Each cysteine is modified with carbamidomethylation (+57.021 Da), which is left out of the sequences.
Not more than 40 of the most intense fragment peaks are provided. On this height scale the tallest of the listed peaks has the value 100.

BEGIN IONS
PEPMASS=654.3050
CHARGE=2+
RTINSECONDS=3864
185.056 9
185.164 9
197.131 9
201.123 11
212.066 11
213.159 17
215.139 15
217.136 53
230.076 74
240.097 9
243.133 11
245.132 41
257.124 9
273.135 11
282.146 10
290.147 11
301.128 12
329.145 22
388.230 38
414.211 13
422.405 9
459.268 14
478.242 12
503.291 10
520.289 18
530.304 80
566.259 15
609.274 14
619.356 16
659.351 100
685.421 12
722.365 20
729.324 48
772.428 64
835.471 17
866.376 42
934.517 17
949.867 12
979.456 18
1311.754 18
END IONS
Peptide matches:
1. DNVLHYFEDR (0.99)
Mods: none
Molecular formula: C58H82N16O19
Calculated monoisotopic mass: 1306.5942 Da
Error: +0.9 ppm
Bond coverage: 6 of 9
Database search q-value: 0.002
From protein: EF-hand domain-containing protein (LMXM_24_1560, E9AX01)
Protein positions: 164-173
Protein's organism: Leishmania mexicana
Matched peaks: y2 +DR 290.147; y4 +FE 566.259; y5 +Y 729.324; y6 +H 866.376; y7 +L 979.456; b2 +DN 230.076; b3 +V 329.145; b2-H2O 212.066; int(LHY) 414.211

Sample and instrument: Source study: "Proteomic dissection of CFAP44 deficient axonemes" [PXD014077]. Species sampled: Leishmania mexicana MHOM/GT/2001/U1103. Sample conditions: strain: MHOM/GT/2001/U1103 Cas9 T7; material: flagellar skeletons (axonemes) of promastigotes; genotype: parental (Cas9 T7); extract: detergent- and salt-insoluble flagellar skeleton fraction. Enzymatic digestion was performed using trypsin. Measured on Q Exactive (HCD).